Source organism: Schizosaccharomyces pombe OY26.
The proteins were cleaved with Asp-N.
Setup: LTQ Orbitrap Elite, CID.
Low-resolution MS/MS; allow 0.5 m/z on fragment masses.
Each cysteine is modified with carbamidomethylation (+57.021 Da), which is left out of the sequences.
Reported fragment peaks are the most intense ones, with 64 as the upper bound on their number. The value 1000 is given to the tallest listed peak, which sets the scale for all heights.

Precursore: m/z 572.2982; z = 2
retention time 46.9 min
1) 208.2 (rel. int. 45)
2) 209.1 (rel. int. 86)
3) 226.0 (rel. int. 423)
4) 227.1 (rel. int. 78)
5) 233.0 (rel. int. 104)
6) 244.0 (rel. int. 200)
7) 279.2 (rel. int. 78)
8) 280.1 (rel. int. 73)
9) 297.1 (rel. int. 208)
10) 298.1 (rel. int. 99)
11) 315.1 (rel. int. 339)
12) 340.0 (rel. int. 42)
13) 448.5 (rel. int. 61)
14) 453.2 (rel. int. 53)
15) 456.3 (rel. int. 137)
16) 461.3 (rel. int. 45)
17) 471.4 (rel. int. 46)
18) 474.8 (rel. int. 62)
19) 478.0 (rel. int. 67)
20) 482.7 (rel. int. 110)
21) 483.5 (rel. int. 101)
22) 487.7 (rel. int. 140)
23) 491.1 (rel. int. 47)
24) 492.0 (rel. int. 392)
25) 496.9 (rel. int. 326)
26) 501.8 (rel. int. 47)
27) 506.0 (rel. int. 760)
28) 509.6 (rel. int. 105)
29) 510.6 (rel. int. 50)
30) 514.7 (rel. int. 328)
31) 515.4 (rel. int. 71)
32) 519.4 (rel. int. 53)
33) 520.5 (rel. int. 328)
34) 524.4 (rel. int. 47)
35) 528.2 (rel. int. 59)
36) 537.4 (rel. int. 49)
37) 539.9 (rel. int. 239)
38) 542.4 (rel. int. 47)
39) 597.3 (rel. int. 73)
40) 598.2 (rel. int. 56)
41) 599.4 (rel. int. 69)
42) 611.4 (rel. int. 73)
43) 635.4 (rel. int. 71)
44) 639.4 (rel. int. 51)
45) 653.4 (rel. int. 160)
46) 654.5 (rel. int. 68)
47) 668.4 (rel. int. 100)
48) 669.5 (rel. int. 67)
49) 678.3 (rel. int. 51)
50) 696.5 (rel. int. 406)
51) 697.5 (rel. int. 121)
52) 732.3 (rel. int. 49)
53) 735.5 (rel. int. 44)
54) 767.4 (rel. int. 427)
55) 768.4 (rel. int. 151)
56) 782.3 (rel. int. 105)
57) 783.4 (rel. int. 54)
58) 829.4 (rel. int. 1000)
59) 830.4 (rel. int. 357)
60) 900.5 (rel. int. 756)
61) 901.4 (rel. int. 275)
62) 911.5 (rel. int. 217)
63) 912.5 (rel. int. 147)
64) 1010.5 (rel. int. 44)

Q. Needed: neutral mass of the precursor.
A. Evaluating 2 × (m/z − 1.00728) gives 1142.582 Da.

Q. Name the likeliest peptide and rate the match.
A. DKAPKIEEVD (0.99)

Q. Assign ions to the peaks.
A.
y2: 233.0
y4: 491.1
y6: 732.3
y7: 829.4
y8: 900.5
y9^2: 514.7
b2: 244.0
b3: 315.1
b6: 653.4
b7: 782.3
b8: 911.5
b8^2: 456.3
b2-H2O: 226.0
b3-H2O: 297.1
b6-H2O: 635.4
b9^2 or y9-H2O^2: 506.0
b6 M+1: 654.5
b7 M+1: 783.4
y7 M+1: 830.4
y8 M+1: 901.4
b8 M+1: 912.5

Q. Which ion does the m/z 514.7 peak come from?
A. The peak at m/z 514.7 is y9^2: the last 9 residues (KAPKIEEVD), charge 2+.

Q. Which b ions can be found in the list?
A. b2, b3, b6, b7 and b8.

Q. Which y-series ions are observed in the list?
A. y2, y4, y6, y7, y8 and y9.